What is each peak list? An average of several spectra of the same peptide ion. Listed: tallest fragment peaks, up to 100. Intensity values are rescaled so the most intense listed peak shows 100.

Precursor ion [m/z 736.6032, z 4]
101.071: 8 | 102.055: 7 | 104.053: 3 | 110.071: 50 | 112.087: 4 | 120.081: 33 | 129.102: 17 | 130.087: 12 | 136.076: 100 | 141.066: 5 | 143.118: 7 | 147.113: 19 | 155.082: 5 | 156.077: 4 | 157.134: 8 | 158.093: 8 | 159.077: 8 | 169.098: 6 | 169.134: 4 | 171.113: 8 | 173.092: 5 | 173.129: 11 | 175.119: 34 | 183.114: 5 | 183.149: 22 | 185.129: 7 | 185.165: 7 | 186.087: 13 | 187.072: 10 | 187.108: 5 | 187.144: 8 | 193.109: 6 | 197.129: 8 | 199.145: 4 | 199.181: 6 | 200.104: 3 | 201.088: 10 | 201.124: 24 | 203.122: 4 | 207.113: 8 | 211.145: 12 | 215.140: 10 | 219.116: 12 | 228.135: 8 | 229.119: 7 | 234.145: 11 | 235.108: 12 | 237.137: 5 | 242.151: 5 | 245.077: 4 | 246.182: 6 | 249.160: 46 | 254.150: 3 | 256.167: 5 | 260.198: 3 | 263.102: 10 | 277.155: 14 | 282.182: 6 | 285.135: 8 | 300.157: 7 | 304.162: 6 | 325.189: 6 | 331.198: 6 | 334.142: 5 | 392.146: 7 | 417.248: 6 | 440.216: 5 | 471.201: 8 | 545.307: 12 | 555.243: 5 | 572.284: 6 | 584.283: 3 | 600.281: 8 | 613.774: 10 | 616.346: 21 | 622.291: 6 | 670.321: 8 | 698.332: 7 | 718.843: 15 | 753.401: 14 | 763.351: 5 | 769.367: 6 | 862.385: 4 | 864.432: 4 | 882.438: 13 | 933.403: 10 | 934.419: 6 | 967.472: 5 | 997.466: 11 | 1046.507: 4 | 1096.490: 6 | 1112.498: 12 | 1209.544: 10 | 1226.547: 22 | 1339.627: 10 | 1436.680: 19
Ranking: {"IYAEYVHFADLNAPLNDDEHAQLER": "99%"}
PTMs: none
Formula: C131H191N35O43
Theoretical neutral mass: 2942.3835 Da
From protein: Phosphoribosylformylglycinamidine synthase (purL, P15254)
Protein's organism: Escherichia coli
Annotated peaks: {"Imm-Q": 101.071, "Imm-E": 102.055, "Imm-H": 110.071, "Imm-R-17": 112.087, "Imm-F": 120.081, "Imm-Y": 136.076, "y1-17": 158.093, "int. AD-28": 159.077, "int. AP": 169.098, "int. AE-28": 173.092, "y1": 175.119, "int. PL-28": 183.149, "int. NA": 186.087, "int. AD": 187.072, "int. AQ": 200.104, "int. AE": 201.088, "int. DL-28": 201.124, "int. YA-28": 207.113, "int. PL": 211.145, "int. FA": 219.116, "int. LN": 228.135, "int. DL": 229.119, "int. YA": 235.108, "int. VH": 237.137, "int. QL": 242.151, "int. DE": 245.077, "a2": 249.160, "b2": 277.155, "int. APL": 282.182, "int. HF": 285.135, "y5-17^2": 300.157, "y2": 304.162, "int. PLN": 325.189, "int. FAD": 334.142, "y3": 417.248, "int. PLND": 440.216, "int. HFAD": 471.201, "y4": 545.307, "int. PLNDD": 555.243, "y10^2": 613.774, "y5": 616.346, "b5-18": 622.291, "y11^2": 670.321, "b12^2": 718.843, "y6": 753.401, "y7-18": 864.432, "y7": 882.438, "y8": 997.466, "y9": 1112.498, "b10": 1209.544, "y10": 1226.547, "y11": 1339.627, "b12": 1436.680}

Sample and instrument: The analysed material came from Escherichia coli. Which fragmentation method? HCD.